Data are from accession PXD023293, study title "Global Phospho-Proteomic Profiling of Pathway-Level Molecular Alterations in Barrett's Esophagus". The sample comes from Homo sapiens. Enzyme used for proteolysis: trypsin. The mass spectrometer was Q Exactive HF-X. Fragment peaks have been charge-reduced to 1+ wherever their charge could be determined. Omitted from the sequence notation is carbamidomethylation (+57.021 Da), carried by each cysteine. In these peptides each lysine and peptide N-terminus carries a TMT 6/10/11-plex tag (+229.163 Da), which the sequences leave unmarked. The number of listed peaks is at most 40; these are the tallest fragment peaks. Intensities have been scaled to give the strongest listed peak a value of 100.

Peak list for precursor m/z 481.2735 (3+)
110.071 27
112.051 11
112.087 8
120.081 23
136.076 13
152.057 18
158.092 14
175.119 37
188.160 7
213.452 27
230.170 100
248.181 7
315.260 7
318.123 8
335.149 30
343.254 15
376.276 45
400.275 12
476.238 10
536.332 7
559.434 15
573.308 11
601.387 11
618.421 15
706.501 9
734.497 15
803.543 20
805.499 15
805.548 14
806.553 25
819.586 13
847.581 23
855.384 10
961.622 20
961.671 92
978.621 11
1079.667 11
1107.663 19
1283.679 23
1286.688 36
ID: KFLMECR
P(correct): 99%
Modified residues: only the fixed ones
Calculated monoisotopic mass: 1440.7987 Da
Error: -0.0 ppm
Share of listed intensity explained: 41%
Bonds covered: 6 of 6
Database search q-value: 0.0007
Species: Homo sapiens
Neutral mass: 1440.799 Da
Order not fixed by the main ion series: none
Peak labels: 175.119 [y1], 335.149 [y2], 855.384 [y6], 734.497 [b2], 847.581 [b3], 978.621 [b4], 1107.663 [b5], 158.092 [y1-NH3], 318.123 [y2-NH3], 559.434 [a1], 706.501 [a2], 819.586 [a3], 1079.667 [a5], 112.087 [Imm-R-NH3], 120.081 [Imm-F], 230.170 [whole tag]